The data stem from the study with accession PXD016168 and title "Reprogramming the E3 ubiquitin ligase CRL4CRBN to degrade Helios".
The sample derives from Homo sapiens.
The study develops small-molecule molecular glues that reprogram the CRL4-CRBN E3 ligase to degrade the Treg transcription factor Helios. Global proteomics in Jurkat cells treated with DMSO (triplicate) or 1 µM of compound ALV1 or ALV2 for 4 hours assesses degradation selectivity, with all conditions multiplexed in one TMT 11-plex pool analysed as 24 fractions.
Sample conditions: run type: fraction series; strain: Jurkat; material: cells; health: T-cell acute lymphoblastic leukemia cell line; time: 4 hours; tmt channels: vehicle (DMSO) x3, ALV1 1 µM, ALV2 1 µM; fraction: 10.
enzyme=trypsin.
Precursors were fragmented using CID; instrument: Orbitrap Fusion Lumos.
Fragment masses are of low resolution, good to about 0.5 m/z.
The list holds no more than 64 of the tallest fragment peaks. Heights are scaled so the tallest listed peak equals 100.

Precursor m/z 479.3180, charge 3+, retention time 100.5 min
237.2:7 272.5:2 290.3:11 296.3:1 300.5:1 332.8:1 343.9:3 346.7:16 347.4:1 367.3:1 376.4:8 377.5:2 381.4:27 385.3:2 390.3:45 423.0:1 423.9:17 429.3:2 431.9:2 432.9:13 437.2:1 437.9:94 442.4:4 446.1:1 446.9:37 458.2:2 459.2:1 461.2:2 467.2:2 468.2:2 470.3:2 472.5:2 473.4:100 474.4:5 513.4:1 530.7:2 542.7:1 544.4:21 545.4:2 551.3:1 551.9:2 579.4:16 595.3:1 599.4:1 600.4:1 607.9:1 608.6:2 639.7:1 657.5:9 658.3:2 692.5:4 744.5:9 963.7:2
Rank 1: [+229.1629]-VIHLSLAPK[+229.1629]
P(correct): 99%
PTMs: a TMT 6/10/11-plex tag on the N-terminus and a TMT 6/10/11-plex tag on K9 | Molecular formula: C62[13C]8H120N14[15N]2O15 | Precursor error: -0.4 ppm | From protein: Protein RRP5 homolog (PDCD11, Q14690) | Residues: 1821-1829 | Taxon: Homo sapiens | Observed mass: 1434.932 Da | Residues whose order the peaks leave open: V1-I2
Ion assignments:
- y2++, 237.2
- b3++, 290.3
- b4++, 346.7
- y1, 376.4
- y1 M+1, 377.5
- b5-H2O++, 381.4
- b5++, 390.3
- y6++, 429.3
- b6-H2O++, 437.9
- b2, 442.4
- b6++, 446.9
- y2, 473.4
- y2 M+1, 474.4
- y3, 544.4
- y3 M+1, 545.4
- b3, 579.4
- y4, 657.5
- b4, 692.5
- y5, 744.5
- b7, 963.7